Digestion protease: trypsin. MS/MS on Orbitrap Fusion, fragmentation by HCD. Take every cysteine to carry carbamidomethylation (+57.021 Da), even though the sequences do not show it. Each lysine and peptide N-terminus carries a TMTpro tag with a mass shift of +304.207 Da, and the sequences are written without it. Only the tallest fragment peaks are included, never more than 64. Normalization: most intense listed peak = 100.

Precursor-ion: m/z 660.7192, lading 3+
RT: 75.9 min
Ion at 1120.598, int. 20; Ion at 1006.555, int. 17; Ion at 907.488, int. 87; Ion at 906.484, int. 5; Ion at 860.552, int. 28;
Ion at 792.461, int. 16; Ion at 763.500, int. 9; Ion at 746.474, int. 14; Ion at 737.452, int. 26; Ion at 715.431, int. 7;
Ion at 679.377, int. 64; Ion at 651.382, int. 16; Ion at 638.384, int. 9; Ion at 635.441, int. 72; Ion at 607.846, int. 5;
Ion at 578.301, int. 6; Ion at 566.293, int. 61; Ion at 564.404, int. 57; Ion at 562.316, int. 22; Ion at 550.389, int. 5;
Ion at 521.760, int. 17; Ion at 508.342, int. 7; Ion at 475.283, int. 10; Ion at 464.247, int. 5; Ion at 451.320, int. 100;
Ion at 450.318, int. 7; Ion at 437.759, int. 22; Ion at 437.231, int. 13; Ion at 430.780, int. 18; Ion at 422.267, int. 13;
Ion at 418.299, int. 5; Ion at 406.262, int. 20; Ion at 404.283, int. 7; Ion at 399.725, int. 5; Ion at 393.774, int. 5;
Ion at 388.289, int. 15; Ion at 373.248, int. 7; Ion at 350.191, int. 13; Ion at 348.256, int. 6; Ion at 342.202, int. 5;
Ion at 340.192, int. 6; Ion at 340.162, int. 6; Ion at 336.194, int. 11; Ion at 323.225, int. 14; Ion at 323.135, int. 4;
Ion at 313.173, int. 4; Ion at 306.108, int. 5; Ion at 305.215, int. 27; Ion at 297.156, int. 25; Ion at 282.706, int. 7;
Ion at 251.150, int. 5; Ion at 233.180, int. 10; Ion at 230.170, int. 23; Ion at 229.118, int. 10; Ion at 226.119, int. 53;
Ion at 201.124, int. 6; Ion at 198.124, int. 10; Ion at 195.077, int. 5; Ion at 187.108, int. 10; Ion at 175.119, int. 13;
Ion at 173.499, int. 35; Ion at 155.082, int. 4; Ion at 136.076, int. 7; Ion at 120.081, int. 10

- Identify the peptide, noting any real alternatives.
  * TCILDVNPQALK - high, 99%

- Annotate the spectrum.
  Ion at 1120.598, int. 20 [b7]; Ion at 1006.555, int. 17 [b6]; Ion at 907.488, int. 87 [b5]; Ion at 906.484, int. 5 [?]; Ion at 860.552, int. 28 [y5];
Ion at 792.461, int. 16 [b4]; Ion at 763.500, int. 9 [y4]; Ion at 746.474, int. 14 [y4-NH3]; Ion at 737.452, int. 26 [?]; Ion at 715.431, int. 7 [?];
Ion at 679.377, int. 64 [b3]; Ion at 651.382, int. 16 [?]; Ion at 638.384, int. 9 [?]; Ion at 635.441, int. 72 [y3]; Ion at 607.846, int. 5 [?];
Ion at 578.301, int. 6 [?]; Ion at 566.293, int. 61 [b2]; Ion at 564.404, int. 57 [y2]; Ion at 562.316, int. 22 [?]; Ion at 550.389, int. 5 [?];
Ion at 521.760, int. 17 [?]; Ion at 508.342, int. 7 [?]; Ion at 475.283, int. 10 [?]; Ion at 464.247, int. 5 [?]; Ion at 451.320, int. 100 [y1];
Ion at 450.318, int. 7 [?]; Ion at 437.759, int. 22 [?]; Ion at 437.231, int. 13 [?]; Ion at 430.780, int. 18 [y5++]; Ion at 422.267, int. 13 [y5-NH3++];
Ion at 418.299, int. 5 [?]; Ion at 406.262, int. 20 [b1]; Ion at 404.283, int. 7 [?]; Ion at 399.725, int. 5 [?]; Ion at 393.774, int. 5 [?];
Ion at 388.289, int. 15 [?]; Ion at 373.248, int. 7 [?]; Ion at 350.191, int. 13 [?]; Ion at 348.256, int. 6 [?]; Ion at 342.202, int. 5 [internal ILD];
Ion at 340.192, int. 6 [?]; Ion at 340.162, int. 6 [internal NPQ]; Ion at 336.194, int. 11 [?]; Ion at 323.225, int. 14 [?]; Ion at 323.135, int. 4 [?];
Ion at 313.173, int. 4 [?]; Ion at 306.108, int. 5 [?]; Ion at 305.215, int. 27 [intact tag]; Ion at 297.156, int. 25 [internal PQA]; Ion at 282.706, int. 7 [y2++];
Ion at 251.150, int. 5 [?]; Ion at 233.180, int. 10 [?]; Ion at 230.170, int. 23 [?]; Ion at 229.118, int. 10 [internal LD]; Ion at 226.119, int. 53 [internal PQ];
Ion at 201.124, int. 6 [internal LD-CO]; Ion at 198.124, int. 10 [internal PQ-CO]; Ion at 195.077, int. 5 [?]; Ion at 187.108, int. 10 [?]; Ion at 175.119, int. 13 [?];
Ion at 173.499, int. 35 [?]; Ion at 155.082, int. 4 [?]; Ion at 136.076, int. 7 [?]; Ion at 120.081, int. 10 [?]

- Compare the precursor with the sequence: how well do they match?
  The error is -0.7 ppm relative to the theoretical m/z of 660.7196.

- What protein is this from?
  Protein associated with LIN7 2, MAGUK p55 family member (Pals2, B5DFE0), residues 457 to 468.

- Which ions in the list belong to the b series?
  b1, b2, b3, b4, b5, b6 and b7.